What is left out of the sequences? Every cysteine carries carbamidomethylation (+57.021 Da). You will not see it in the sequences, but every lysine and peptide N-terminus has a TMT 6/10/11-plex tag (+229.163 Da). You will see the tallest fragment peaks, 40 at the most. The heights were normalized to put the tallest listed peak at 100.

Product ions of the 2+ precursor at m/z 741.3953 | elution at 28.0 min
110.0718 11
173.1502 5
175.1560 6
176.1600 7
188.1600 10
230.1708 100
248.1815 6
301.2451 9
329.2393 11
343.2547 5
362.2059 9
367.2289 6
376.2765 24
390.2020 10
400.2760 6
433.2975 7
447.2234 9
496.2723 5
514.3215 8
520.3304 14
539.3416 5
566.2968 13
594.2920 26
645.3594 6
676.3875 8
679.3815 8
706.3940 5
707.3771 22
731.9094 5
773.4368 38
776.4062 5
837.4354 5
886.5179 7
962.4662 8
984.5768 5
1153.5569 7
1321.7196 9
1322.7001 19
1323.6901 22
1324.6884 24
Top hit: VANMMADSGK (0.99)
PTMs: only the fixed ones
Molecular formula: C56[13C]8H110N14[15N]2O19S2
Explained intensity: 42%
Bonds covered: 8 of 9
Source protein: Phospholipase B-like 1 (PLBD1, Q6P4A8)
Neutral mass: 1480.776 Da
Peak assignments: 230.17 whole tag | 301.25 a1 | 329.24 b1 | 376.28 y1 | 400.28 b2 | 433.30 y2 | 514.32 b3 | 520.33 y3 | 645.36 b4 | 706.39 y5 | 776.41 b5 | 837.44 y6 | 962.47 b7 | 1153.56 y9
Looks chimeric with: CGFLPGNEK (2+, m/z 740.40): 447.22 b2 | 594.29 b3 | 676.39 y4 | 707.38 b4 | 773.44 y5 | 886.52 y6

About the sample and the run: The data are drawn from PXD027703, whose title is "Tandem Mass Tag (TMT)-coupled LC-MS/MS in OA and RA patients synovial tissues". The material is from Homo sapiens. Conditions of this sample: run type: fraction series; material: synovial tissue; mixed groups: rheumatoid arthritis pools and osteoarthritis pools; extract: high pH reversed-phase peptide fraction. The digesting enzyme was trypsin. Which instrument and fragmentation? Q Exactive and HCD.